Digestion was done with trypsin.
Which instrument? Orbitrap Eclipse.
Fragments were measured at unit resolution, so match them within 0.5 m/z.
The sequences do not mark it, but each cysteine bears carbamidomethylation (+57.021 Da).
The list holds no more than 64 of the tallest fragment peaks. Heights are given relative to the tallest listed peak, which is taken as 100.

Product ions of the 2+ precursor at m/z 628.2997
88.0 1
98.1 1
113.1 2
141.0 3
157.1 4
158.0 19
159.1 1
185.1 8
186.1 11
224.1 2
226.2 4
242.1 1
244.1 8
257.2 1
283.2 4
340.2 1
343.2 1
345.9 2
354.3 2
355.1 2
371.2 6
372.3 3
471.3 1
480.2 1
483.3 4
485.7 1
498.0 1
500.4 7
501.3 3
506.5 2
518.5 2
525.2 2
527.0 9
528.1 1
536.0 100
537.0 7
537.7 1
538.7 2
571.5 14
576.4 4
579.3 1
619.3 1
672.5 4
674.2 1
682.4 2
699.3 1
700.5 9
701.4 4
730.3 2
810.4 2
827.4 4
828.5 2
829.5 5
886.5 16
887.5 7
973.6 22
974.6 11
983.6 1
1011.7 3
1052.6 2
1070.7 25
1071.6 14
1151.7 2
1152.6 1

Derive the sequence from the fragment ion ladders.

Precursor m/z = 628.2997, charge = 2+, neutral mass = 1254.585 Da.

y ions: C-terminus first, starting mass water plus a proton (19.018):
y2 244.1: +225.1 = maybe K/Q + P; order not shown
y3 372.3: +128.2 = K/Q
y4 500.4: +128.1 = K/Q
y5 571.5: +71.1 = A
y6 700.5: +129.0 = E
y7 829.5: +129.0 = E
y8 886.5: +57.0 = G
y9 973.6: +87.1 = S
y10 1070.7: +97.1 = P
MH+ exceeds the last y ion by 184.9, corresponding to maybe A + N, or G + K/Q; order not shown

From a start of one proton (1.007), the b ions read from the N-terminal end:
b2 186.1: +185.1 = maybe A + N, or G + K/Q; order not shown
b3 283.2: +97.1 = P

Reading, N- to C-terminus: (185.1 Da)PSGEEA(K/Q)(K/Q)(225.1 Da) (unresolved stretches are given as masses).

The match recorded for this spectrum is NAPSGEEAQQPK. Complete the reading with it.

- NA: calculated 185.080, observed 185.1
- PK: calculated 225.148, observed 225.1
Total: 1254.584 Da calculated, 1254.585 Da from the precursor.

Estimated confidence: very strong, 99%
Peak assignments:
| m/z | ion |
|---|---|
| 244.1 | y2 |
| 372.3 | y3 |
| 500.4 | y4 |
| 571.5 | y5 |
| 700.5 | y6 |
| 829.5 | y7 |
| 886.5 | y8 |
| 973.6 | y9 |
| 1070.7 | y10 |
| 536.0 | y10^2 |
| 186.1 | b2 |
| 283.2 | b3 |
| 226.2 | y2-H2O |
| 483.3 | y4-NH3 |
| 527.0 | y10-H2O^2 |
| 158.0 | a2 |
| 501.3 | y4 M+1 |
| 701.4 | y6 M+1 |
| 887.5 | y8 M+1 |
| 974.6 | y9 M+1 |
| 1071.6 | y10 M+1 |